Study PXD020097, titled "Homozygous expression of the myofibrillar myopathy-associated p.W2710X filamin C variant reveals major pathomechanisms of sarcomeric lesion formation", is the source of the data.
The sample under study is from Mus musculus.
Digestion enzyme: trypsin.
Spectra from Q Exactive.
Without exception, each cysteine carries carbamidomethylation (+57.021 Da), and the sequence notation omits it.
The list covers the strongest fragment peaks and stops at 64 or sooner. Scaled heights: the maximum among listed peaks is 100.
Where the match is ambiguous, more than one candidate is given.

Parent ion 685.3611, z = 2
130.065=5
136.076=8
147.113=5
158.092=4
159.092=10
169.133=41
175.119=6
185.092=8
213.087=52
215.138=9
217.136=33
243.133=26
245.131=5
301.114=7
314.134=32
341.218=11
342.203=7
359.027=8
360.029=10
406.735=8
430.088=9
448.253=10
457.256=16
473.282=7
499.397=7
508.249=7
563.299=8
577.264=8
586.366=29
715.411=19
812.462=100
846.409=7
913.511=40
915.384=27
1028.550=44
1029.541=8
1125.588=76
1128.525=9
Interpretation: IMPDTPEINLAR (99%)
Modifications: none; Formula: C59H100N16O19S; Matched intensity: 69%; Bond coverage: 7 of 11; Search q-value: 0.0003; Protein: Nebulin (Neb, A0A571BF58); Location: 4675-4686; Organism: Mus musculus; Peptide ends: one end was not made by the enzyme
Annotation:
- 158.092: y1-NH3
- 175.119: y1
- 185.092: int(PD-CO)
- 213.087: int(PD)
- 215.138: int(EI-CO)
- 217.136: a2
- 243.133: int(EI)
- 245.131: b2
- 314.134: int(PDT)
- 341.218: int(INL)
- 406.735: y7^2
- 448.253: y8-H2O^2
- 457.256: y8^2
- 473.282: y4
- 563.299: y10^2
- 586.366: y5
- 715.411: y6
- 812.462: y7
- 913.511: y8
- 1125.588: y10